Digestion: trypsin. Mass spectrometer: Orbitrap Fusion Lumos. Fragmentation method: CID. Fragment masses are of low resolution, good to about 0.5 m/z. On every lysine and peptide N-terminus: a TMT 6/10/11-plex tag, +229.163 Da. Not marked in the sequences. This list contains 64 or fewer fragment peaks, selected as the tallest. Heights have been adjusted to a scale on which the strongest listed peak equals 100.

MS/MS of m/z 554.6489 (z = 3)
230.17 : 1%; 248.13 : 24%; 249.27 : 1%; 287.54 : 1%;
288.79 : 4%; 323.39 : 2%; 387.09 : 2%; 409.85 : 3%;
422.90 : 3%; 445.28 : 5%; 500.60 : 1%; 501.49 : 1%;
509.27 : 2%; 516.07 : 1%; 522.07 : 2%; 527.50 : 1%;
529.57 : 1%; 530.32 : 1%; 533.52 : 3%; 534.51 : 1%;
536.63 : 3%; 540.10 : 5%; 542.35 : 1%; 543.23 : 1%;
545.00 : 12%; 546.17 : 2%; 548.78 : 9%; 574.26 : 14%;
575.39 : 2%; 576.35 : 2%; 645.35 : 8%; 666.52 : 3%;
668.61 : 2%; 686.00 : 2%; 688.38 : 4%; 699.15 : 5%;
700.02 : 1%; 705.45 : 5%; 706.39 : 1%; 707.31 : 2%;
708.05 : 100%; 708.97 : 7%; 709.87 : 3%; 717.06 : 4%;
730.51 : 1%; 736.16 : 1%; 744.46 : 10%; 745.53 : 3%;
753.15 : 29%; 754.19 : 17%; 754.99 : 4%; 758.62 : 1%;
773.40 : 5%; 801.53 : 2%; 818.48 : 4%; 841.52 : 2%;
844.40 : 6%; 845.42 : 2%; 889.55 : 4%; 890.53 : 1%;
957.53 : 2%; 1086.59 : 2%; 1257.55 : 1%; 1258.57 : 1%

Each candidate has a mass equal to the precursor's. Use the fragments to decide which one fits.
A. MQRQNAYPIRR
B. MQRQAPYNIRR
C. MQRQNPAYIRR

Option B. Matched b and y ions by option: 9 for A, 13 for B and 9 for C.

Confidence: 0.98
Ion assignments:
- b3²⁺, 323.39
- y6²⁺, 409.85
- b5²⁺, 422.90
- y7²⁺, 445.28
- prec-H2O³⁺, 548.78
- b3, 645.35
- b9²⁺, 666.52
- b10²⁺, 744.46
- b4, 773.40
- y6, 818.48
- b5, 844.40
- b5 iso1, 845.42
- y7, 889.55
- y7 iso1, 890.53
- b7-H2O, 1086.59